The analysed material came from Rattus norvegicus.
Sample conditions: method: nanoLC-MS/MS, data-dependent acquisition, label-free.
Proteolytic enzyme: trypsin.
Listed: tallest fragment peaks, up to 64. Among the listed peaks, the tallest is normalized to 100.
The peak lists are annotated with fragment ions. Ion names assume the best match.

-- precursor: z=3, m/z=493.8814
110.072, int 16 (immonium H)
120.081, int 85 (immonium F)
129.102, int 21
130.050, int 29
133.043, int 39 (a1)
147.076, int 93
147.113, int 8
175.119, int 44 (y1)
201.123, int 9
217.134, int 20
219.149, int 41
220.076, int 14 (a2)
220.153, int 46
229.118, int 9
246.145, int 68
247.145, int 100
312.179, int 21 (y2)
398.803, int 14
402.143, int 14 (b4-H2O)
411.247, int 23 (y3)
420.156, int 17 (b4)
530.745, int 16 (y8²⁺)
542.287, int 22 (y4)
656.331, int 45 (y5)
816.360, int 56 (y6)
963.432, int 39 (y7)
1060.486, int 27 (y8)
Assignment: C(+57.02)SATPFC(+57.02)NMVHR - high, 99%
Elemental formula: C60H94N20O18S3